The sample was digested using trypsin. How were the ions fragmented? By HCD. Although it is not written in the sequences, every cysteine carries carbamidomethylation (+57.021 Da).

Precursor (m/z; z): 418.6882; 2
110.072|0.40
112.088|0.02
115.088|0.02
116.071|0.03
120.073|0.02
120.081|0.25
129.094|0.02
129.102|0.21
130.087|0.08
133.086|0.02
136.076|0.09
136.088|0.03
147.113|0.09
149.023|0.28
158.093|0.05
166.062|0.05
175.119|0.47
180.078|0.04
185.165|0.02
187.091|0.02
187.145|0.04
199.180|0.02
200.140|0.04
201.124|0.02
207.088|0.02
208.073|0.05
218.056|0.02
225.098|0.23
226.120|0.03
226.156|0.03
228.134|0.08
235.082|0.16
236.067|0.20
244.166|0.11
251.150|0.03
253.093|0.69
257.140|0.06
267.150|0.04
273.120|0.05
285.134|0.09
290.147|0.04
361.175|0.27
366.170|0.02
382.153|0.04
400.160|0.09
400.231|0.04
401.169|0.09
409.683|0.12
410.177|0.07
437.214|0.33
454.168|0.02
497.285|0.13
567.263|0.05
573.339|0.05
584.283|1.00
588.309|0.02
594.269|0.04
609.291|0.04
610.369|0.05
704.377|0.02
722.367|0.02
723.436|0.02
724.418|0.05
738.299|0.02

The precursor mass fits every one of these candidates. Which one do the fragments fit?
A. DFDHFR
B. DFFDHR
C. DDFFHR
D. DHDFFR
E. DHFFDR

Candidate E.

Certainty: confident, 99%
Fragment ions:
m/z 110.072: H immonium
m/z 112.088: R-NH3 immonium
m/z 120.081: F immonium
m/z 158.093: y1-NH3+
m/z 175.119: y1+
m/z 225.098: a2+
m/z 235.082: b2-H2O+
m/z 253.093: b2+
m/z 257.140: internal HF-CO
m/z 273.120: y2-NH3+
m/z 285.134: internal HF
m/z 290.147: y2+
m/z 361.175: y5++
m/z 382.153: b3-H2O+
m/z 400.160: b3+
m/z 409.683: precursor-H2O++
m/z 410.177: precursor-NH3++
m/z 437.214: y3+
m/z 567.263: y4-NH3+
m/z 584.283: y4+